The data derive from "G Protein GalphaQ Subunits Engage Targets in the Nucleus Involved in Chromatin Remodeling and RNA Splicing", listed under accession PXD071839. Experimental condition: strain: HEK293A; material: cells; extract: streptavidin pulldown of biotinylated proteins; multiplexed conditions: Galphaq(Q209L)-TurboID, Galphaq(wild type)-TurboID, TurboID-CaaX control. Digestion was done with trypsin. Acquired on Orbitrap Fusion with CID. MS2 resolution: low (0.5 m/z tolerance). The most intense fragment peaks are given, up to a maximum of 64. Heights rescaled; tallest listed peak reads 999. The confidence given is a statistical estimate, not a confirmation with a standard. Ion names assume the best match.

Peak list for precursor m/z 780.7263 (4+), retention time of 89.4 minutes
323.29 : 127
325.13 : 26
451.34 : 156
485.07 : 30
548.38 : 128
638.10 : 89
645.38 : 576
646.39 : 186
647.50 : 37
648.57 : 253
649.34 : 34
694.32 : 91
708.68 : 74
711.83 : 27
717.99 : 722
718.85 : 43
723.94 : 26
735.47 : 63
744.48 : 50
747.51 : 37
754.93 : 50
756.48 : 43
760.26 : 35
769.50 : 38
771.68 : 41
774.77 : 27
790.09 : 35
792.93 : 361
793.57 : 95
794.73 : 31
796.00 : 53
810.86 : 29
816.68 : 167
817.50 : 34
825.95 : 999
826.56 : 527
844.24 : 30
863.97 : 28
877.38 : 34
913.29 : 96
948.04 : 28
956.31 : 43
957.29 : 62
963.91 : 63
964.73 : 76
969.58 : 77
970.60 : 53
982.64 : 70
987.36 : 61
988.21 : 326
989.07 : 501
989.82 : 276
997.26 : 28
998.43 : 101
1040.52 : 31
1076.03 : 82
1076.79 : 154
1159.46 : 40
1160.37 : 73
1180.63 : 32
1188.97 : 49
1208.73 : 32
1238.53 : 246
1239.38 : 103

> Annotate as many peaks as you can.
323.29  y(3)²⁺
451.34  y(1)
548.38  y(2)
638.10  b(9)³⁺
645.38  y(3)
646.39  y(3) isotope
648.57  b(6)²⁺
694.32  b(11)³⁺
717.99  b(12)³⁺
735.47  b(4)
744.48  y(4)
792.93  b(14)³⁺
825.95  b(15)³⁺
913.29  y(12)²⁺
969.58  y(6)
970.60  y(6) isotope
1076.03  b(12)²⁺
1188.97  b(14)²⁺
1208.73  y(9)
1238.53  b(15)²⁺

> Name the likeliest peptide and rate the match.
(tmtpro)-STLEQK(tmtpro)PSK(tmtpro)PAAPQVPPK(tmtpro)
Assignment confidence: 99%
Other candidates: -

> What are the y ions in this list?
y1, y2, y3, y4, y6, y9 and y12.

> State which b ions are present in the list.
b4, b6, b9, b11, b12, b14 and b15.